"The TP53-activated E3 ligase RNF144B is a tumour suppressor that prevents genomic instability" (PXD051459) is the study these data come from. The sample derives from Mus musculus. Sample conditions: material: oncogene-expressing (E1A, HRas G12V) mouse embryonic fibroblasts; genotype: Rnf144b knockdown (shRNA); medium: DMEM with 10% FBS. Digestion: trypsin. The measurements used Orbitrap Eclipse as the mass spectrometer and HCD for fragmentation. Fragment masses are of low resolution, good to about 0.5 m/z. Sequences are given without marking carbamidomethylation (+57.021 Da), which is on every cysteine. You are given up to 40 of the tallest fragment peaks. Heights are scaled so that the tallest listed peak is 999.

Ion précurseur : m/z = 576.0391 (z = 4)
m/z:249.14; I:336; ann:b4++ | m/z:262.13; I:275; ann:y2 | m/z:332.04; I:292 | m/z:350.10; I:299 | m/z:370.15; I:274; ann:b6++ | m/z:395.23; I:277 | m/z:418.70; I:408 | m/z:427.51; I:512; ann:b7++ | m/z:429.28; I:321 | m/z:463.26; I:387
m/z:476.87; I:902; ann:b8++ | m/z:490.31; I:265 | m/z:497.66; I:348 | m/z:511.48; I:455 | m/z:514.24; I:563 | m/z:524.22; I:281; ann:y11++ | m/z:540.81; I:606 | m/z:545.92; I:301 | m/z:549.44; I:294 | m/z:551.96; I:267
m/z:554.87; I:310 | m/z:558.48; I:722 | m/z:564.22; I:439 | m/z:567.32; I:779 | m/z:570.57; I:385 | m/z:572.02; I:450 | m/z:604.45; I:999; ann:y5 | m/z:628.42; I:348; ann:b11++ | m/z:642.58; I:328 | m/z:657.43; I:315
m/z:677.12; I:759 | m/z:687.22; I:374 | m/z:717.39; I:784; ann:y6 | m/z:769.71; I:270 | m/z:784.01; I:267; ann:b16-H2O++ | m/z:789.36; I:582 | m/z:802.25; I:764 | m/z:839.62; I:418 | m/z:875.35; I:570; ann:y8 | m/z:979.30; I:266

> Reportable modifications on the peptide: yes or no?
The answer is no.

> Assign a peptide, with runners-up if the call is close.
RKPDLENVSSEGGGGTLDNLDK
Conf.: very high, 99%

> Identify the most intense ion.
Peak m/z 604.45 -> y5: the last 5 residues (DNLDK), charge 1+.

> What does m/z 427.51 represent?
m/z 427.51 represents b7++, namely the first 7 residues (RKPDLEN), charge 2+.

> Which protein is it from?
Telomere-associated protein RIF1 (Rif1, Q6PR54), residues 1489 to 1510.

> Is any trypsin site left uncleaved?
1: after R1.